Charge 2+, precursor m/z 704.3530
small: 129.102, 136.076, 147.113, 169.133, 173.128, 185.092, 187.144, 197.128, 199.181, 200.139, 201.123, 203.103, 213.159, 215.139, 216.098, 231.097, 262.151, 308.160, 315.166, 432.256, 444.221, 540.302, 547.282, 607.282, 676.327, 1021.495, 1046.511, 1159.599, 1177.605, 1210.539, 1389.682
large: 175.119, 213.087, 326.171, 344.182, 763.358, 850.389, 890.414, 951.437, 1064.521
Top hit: ETILTSSEDGSLR, probability 0.99
Formula: C57H98N16O25; Monoisotopic mass: 1406.6889 Da; Backbone bonds with an ion: 9 of 12; Residues whose order the peaks leave open: E1-T2, G10-L12
Ion assignments: int. SL-CO = 173.13; y1 = 175.12; int. TI-CO = 187.14; int. TI-H2O = 197.13; int. SL = 201.12; a2 = 203.10; b2-H2O = 213.09; int. TI = 215.14; b2 = 231.10; b3-H2O = 326.17; b3 = 344.18; y4 = 432.26; b5-H2O = 540.30; y5 = 547.28; y6 = 676.33; y7 = 763.36; y8 = 850.39; y9 = 951.44; y10-H2O = 1046.51; y10 = 1064.52; y11-H2O = 1159.60; y11 = 1177.61

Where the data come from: Taxon: Nicotiana benthamiana. Digested with trypsin. Charge deconvolution was applied to those fragments whose charge was readable.